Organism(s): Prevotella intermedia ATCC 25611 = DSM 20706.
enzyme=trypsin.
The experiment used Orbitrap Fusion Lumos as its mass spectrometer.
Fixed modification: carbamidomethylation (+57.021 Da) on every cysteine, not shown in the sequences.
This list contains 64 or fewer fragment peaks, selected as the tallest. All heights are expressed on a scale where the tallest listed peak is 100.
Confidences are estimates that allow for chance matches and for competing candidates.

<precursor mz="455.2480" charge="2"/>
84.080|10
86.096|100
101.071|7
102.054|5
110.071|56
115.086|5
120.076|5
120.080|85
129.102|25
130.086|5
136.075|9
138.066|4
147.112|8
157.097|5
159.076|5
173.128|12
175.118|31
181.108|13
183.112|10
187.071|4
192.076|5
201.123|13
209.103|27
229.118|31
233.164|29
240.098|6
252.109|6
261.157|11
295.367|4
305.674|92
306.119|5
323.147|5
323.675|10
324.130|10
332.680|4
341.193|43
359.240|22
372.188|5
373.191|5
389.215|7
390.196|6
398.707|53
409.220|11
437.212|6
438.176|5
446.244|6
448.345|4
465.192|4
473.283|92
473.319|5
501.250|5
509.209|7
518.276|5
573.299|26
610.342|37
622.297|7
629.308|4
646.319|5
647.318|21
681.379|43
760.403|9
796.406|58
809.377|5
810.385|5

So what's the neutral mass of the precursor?
908.481 Da. Working: subtract the proton mass 1.00728 from the m/z, then multiply by 2.

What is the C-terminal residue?
Arginine (R)

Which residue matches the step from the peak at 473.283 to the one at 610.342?
Here the gap is 137.059, a match for histidine (H) with its residue mass of 137.059.

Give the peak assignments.
y1 +R 175.118 | y3 +AL 359.240 | y4 +N 473.283 | y5 +H 610.342 | y5(2+) 305.674 | y6 +A 681.379 | y6(2+) 341.193 | y7 +D 796.406 | y7(2+) 398.707 | b2 +ID 229.118 | b4 +AH 437.212 | b6 +NA 622.297 | y6-17(2+) 332.680 | y7-17(2+) 390.196 | a2 201.123 | a4 409.220 | p-18(2+) 446.244 | internal-DA-28 159.076 | internal-AH-28 181.108 | internal-DA 187.071 | internal-AH 209.103 | internal-HN 252.109 | internal-AHN 323.147 | internal-DAH 324.130 | internal-DAHN 438.176 | imm(L/I) 86.096 | imm(H) 110.071

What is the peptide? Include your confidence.
#1 IDAHNALR - 99%